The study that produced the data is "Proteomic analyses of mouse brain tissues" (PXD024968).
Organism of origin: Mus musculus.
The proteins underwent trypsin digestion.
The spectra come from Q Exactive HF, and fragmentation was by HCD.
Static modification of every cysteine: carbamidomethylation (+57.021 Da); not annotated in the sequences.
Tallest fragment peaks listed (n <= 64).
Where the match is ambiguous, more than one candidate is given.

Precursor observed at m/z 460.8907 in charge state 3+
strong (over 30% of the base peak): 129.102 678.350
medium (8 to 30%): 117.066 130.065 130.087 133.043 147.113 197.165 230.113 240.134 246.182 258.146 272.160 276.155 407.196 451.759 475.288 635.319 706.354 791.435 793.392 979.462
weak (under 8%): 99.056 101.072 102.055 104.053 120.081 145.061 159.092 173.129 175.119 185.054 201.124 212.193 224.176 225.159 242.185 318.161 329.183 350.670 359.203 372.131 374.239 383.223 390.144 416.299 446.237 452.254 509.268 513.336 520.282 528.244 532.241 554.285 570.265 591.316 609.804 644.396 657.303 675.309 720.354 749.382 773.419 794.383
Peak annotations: y1-H2O (129.102), y5 (635.319), y1 (147.113), y4 (475.288), y1-NH3 (130.087), a2 (117.066), imm(C(cam)) (133.043), y7 (793.392), y6 (706.354), y8 (979.462), y2 (246.182), imm(W) (159.092), b2 (145.061), b6 (675.309), int. CTQ (390.144), imm(E) (102.055), y5^2 (318.161), b6-H2O (657.303), y3 (374.239), y9^2 (554.285), imm(Q) (101.072), b5-H2O (570.265), int. CTQ-H2O (372.131), y10-H2O^2 (609.804), int. TQV (329.183)
Best candidate: GSEKWSACTQVK (high)
Molecular formula: C58H93N17O20S
Precursor mass error: -0.1 ppm
Matched intensity: 51%
Cleavages seen: 10 of 11
Organism: Mus musculus
Residues whose order the peaks leave open: G1-S2
Further peaks fit a co-eluting peptide: KLSAIMEK, charge 2, m/z 460.26; its peaks: b2 (242.185), y2 (276.155), y3 (407.196), b5 (513.336), y4 (520.282), y5 (591.316), y6 (678.350), b7 (773.419), y7 (791.435)